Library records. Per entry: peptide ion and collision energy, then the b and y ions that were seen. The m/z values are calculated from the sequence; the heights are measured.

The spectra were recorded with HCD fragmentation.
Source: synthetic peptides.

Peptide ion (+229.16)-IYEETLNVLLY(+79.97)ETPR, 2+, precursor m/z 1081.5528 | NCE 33
343.254 [100] [b1]
272.172 [50] [y2]
1191.646 [41] [b8]
635.360 [40] [b3]
506.318 [39] [b2]
764.403 [39] [b4]
1092.578 [36] [b7]
373.219 [33] [y3]
865.450 [32] [b5]
978.535 [31] [b6]
1304.730 [31] [b9]
971.460 [30] [y7]
1184.571 [29] [y9]
1819.851 [29] [y14]
858.376 [23] [y6]
1297.655 [20] [y10]
1398.703 [19] [y11]
745.292 [16] [y5]
1070.528 [16] [y8]
175.119 [14] [y1]
1417.814 [12] [b10]
1527.745 [11] [y12]
1656.788 [8] [y13]
502.262 [7] [y4]

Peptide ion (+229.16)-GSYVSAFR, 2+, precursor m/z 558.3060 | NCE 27
175.119 [100] [y1]
794.425 [60] [b6]
537.287 [37] [b3]
941.493 [36] [b7]
636.355 [33] [b4]
723.387 [27] [b5]
374.224 [11] [b2]
287.192 [8] [b1]
742.388 [7] [y6]
579.325 [6] [y5]
829.420 [6] [y7]
322.187 [4] [y2]
393.224 [4] [y3]

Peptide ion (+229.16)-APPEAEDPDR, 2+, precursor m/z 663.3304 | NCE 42
387.199 [100] [y3]
175.119 [45] [y1]
301.207 [30] [b1]
939.462 [9] [b7]
1025.453 [8] [y9]
624.355 [5] [b4]
702.305 [5] [y6]
928.401 [5] [y8]
398.260 [4] [b2]
464.704 [3] [y8 2+]
502.226 [3] [y4]
513.230 [3] [y9 2+]
290.146 [2] [y2]
695.393 [2] [b5]
824.435 [2] [b6]
831.348 [2] [y7]

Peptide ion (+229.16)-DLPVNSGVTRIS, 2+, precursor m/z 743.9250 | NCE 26
345.197 [100] [b1]
458.281 [99] [b2]
1029.569 [89] [y10]
634.862 [86] [b10 2+]
691.404 [74] [b11 2+]
1142.653 [49] [y11]
654.402 [18] [b4]
1011.567 [15] [b8]
768.445 [13] [b5]
833.448 [13] [y8]
912.499 [12] [b7]
719.405 [8] [y7]
855.477 [7] [b6]
632.373 [6] [y6]
932.516 [6] [y9]
555.334 [5] [b3]
1112.615 [5] [b9]
219.134 [4] [y2]
476.283 [4] [y4]
571.830 [4] [y11 2+]
375.235 [3] [y3]
515.288 [2] [y10 2+]
575.351 [2] [y5]

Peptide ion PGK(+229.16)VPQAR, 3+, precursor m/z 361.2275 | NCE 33
471.267 [100] [y4]
256.673 [62] [b3 2+]
492.811 [47] [y7 2+]
155.081 [24] [b2]
512.339 [23] [b3]
175.119 [20] [y1]
236.137 [10] [y4 2+]
464.301 [9] [y6 2+]
374.215 [8] [y3]
570.336 [7] [y5]
306.208 [6] [b4 2+]
246.156 [3] [y2]
611.408 [2] [b4]

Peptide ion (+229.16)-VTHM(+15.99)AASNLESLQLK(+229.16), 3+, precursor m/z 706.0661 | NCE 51
284.176 [100] [b3 2+]
430.286 [78] [b2]
357.694 [77] [b4 2+]
567.345 [70] [b3]
376.276 [49] [y1]
329.239 [38] [b1]
393.212 [27] [b5 2+]
489.360 [24] [y2]
617.418 [8] [y3]
428.731 [5] [b6 2+]
714.381 [3] [b4]
817.534 [3] [y5]
730.502 [2] [y4]
529.269 [1] [b8 2+]
785.418 [1] [b5]

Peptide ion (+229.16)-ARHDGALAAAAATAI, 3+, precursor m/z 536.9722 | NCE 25
617.846 [100] [b11 2+]
653.365 [90] [b12 2+]
582.328 [84] [b10 2+]
703.889 [49] [b13 2+]
203.139 [30] [y2]
546.809 [19] [b9 2+]
132.102 [14] [y1]
739.407 [14] [b14 2+]
304.187 [8] [y3]
511.291 [5] [b8 2+]

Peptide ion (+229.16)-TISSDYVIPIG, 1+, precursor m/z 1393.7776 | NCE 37
733.393 [100] [b5]
896.456 [62] [b6]
995.525 [29] [b7]
331.218 [12] [b1]
444.302 [10] [b2]
531.334 [7] [b3]
618.366 [4] [b4]
1108.609 [4] [b8]
286.176 [2] [y3]

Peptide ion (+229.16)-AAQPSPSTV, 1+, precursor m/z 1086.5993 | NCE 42
372.244 [100] [b2]
301.207 [91] [b1]
500.303 [64] [b3]
403.219 [11] [y4]
219.134 [8] [y2]
597.356 [4] [b4]
684.388 [4] [b5]
306.166 [3] [y3]
490.251 [2] [y5]